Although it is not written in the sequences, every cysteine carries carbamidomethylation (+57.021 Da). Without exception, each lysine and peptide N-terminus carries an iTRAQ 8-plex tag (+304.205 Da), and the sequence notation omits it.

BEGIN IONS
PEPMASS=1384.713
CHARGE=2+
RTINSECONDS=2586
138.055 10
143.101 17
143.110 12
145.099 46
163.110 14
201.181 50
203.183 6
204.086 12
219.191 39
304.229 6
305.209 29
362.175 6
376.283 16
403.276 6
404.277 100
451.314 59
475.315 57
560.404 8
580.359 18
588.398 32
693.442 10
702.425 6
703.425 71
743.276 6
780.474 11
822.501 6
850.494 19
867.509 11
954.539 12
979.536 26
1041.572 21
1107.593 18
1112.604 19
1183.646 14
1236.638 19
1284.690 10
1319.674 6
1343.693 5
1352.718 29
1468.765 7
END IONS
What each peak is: 451.314: y1, 580.359: y2, 693.442: y3, 780.474: y4, 867.509: y5, 954.539: y6, 1041.572: y7, 1112.604: y8, 1183.646: y9, 1284.690: y10, 404.277: b1, 475.315: b2, 588.398: b3, 703.425: b4, 850.494: b5, 979.536: b6, 1107.593: b7, 1236.638: b8, 1468.765: y12-CH4SO, 1319.674: b9-CH4SO, 376.283: a1, 560.404: a3, 822.501: a5, 305.209: intact tag
Hits:
  VALDFEQEM(ox)TTAASSSSLEK 99%
Chemical formula: C104[13C]14H194N28[15N]2O43S; Calculated mass: 2767.4047 Da; Matched intensity: 69%; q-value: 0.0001; Stretches of unproven order: M9-T10

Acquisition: The sample was obtained from Penaeus vannamei. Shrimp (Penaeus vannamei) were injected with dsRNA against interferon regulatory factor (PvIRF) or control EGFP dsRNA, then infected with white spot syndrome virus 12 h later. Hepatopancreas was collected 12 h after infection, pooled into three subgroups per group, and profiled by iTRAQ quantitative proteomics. Experimental condition: material: hepatopancreas; treatment: white spot syndrome virus infection; time: 12 h post infection. Peptides were produced with trypsin as the protease. Tandem mass spectra were obtained on Q Exactive HF.